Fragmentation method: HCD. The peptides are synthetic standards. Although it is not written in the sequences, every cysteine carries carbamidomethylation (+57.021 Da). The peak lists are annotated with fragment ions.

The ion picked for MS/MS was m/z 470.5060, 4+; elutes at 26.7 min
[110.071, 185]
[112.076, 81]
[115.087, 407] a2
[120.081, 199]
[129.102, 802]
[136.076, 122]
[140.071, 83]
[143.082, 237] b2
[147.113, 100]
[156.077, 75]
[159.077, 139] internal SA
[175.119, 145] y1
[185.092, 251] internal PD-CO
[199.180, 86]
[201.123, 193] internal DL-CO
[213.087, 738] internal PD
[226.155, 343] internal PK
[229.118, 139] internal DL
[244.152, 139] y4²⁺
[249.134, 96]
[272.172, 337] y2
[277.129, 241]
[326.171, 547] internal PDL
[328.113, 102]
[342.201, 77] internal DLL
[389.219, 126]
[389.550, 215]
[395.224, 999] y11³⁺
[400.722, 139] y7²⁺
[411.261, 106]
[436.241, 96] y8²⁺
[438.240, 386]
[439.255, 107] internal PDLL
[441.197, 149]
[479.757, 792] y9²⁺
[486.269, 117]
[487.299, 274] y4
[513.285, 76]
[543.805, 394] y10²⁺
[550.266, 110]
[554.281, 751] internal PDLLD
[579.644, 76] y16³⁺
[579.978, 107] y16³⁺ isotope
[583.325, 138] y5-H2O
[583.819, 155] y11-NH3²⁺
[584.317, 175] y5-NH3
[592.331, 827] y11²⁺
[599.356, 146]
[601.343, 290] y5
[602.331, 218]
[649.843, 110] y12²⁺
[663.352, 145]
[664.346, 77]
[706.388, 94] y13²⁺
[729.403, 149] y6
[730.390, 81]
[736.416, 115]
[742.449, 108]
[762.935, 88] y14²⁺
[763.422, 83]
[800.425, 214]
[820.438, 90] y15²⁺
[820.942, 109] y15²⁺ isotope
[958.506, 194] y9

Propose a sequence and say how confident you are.
AAPDLLDPKSAAQNSKPR
Conf.: very strong, 99%
Other candidates: none in contention

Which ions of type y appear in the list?
y1, y2, y4, y5, y6, y7, y8, y9, y10, y11, y12, y13, y14, y15 and y16.